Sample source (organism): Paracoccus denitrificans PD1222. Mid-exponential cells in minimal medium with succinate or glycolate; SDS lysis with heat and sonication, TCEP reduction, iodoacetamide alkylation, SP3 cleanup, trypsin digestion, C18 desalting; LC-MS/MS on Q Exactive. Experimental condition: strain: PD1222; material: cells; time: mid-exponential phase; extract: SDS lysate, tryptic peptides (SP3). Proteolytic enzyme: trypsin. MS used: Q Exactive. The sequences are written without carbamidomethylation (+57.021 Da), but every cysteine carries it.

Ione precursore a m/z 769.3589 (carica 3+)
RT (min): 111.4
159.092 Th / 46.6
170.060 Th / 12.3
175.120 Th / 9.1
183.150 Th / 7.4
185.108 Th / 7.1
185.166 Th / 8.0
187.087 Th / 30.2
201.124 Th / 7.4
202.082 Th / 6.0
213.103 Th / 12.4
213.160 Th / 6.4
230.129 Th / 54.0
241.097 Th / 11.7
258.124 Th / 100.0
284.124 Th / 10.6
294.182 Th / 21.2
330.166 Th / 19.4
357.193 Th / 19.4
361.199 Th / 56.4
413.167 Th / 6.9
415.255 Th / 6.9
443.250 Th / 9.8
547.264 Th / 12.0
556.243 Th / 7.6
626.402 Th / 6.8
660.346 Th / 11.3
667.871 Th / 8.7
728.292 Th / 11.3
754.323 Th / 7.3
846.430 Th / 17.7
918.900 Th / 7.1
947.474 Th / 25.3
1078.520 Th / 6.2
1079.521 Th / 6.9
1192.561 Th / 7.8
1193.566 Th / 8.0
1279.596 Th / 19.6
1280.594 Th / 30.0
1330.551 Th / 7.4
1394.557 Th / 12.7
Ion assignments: 258.124 [b2] | 230.129 [a2] | 159.092 [imm W] | 294.182 [y2] | 357.193 [b3] | 330.166 [internal-LTD] | 1394.557 [y12] | 728.292 [y6] | 443.250 [internal-LTDI] | 185.166 [internal-VL-28] | 556.243 [y4] | 1330.551 [y12-64] | 754.323 [y13^2+] | 918.900 [y16^2+] | 213.160 [internal-VL]
Best candidate: WAVLTDILGDEDHLGDM(ox)DFK
Chance of being right: 0.90
Also possible: -
Modifications: oxidation on M17 | Calculated monoisotopic mass: 2305.0573 Da | Share of listed intensity explained: 50% | Bond coverage: 8 of 19 | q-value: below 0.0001 | Protein match: Polyribonucleotide nucleotidyltransferase (pnp, A1B5P9) | Protein positions: 479-498 | Taxon: Paracoccus denitrificans
Probably mixed in: AWSNMTWLADWR (2+, m/z 768.86): 175.120 [y1] | 361.199 [y2] | 547.264 [y4] | 660.346 [y5] | 846.430 [y6] | 947.474 [y7] | 1078.520 [y8] | 1192.561 [y9] | 1279.596 [y10]